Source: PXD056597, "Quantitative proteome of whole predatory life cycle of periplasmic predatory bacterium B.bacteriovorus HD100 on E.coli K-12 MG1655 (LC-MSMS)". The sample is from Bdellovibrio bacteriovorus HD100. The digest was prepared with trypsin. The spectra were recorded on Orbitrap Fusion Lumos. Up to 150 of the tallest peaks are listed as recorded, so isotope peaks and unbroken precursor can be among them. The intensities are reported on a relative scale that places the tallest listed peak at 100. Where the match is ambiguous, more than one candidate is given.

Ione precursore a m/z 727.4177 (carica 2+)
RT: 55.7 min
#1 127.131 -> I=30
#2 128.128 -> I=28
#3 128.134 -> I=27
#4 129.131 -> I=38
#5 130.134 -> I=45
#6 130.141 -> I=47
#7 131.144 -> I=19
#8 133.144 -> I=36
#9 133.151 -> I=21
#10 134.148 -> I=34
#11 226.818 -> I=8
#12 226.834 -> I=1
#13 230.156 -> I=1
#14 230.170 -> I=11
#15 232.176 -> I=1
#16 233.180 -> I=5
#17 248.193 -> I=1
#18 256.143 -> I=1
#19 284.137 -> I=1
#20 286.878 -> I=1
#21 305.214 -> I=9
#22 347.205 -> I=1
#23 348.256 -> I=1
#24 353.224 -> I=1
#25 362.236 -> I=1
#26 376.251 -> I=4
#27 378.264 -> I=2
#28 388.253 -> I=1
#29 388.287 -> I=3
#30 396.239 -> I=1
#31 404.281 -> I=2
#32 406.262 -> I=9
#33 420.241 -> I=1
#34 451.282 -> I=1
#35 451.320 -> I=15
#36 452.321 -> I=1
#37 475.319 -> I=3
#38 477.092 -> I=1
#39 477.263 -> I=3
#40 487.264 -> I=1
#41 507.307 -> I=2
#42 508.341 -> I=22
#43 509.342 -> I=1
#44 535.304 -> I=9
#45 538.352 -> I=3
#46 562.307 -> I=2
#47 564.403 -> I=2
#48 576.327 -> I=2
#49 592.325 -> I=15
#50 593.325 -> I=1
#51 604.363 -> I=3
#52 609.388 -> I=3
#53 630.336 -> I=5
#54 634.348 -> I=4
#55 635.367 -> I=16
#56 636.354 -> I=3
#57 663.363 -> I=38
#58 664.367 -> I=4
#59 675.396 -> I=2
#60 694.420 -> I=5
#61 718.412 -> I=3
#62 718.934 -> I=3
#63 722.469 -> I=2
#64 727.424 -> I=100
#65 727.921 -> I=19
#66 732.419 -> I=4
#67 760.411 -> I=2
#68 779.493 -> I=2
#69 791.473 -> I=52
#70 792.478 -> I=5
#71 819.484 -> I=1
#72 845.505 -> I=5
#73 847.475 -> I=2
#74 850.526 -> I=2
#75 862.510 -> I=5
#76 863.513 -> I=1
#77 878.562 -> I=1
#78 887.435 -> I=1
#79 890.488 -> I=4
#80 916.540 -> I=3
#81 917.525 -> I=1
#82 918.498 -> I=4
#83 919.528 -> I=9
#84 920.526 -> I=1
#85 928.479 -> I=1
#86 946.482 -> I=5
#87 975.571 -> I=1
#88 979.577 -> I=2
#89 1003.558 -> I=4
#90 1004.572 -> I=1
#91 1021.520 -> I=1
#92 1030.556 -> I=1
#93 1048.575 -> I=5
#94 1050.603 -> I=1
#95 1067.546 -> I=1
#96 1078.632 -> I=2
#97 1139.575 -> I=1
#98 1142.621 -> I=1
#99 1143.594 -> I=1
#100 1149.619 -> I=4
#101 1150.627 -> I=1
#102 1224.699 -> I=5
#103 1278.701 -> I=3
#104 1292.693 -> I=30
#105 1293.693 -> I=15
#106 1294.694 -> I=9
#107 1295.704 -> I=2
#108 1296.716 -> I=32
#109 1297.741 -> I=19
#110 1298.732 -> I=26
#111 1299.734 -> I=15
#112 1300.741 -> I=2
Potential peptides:
- [TMTpro]-TEGAPWGK[TMTpro] - 0.99
Mods: a TMTpro tag on the N-terminus and a TMTpro tag on K8
Elemental formula: C54[13C]14H106N12[15N]4O18
Calculated mass: 1452.8222 Da
Precursor error: -0.9 ppm
Intensity explained: 58%
Backbone bonds with an ion: 7 of 7
Species: Bdellovibrio bacteriovorus
Fragment assignments: [(451.320, "y1 +K[TMTpro]"), (508.341, "y2 +G"), (694.420, "y3 +W"), (791.473, "y4 +P"), (396.239, "y4(2+)"), (862.510, "y5 +A"), (919.528, "y6 +G"), (1048.575, "y7 +E"), (406.262, "b1 +[TMTpro]-T"), (535.304, "b2 +E"), (592.325, "b3 +G"), (663.363, "b4 +A"), (760.411, "b5 +P"), (1030.556, "y7-18"), (928.479, "b6-18"), (378.264, "a1"), (507.307, "a2"), (635.367, "a4"), (732.419, "a5"), (718.412, "parent-18(2+)"), (256.143, "PW-28 internal"), (284.137, "PW internal"), (305.214, "cleaved tag"), (127.131, "reporter"), (128.128, "reporter"), (128.134, "reporter"), (129.131, "reporter"), (130.134, "reporter"), (130.141, "reporter"), (131.144, "reporter"), (133.144, "reporter"), (133.151, "reporter"), (134.148, "reporter"), (452.321, "y1 M+1"), (509.342, "y2 M+1"), (593.325, "b3 M+1"), (664.367, "b4 M+1"), (792.478, "y4 M+1"), (863.513, "y5 M+1"), (920.526, "y6 M+1")]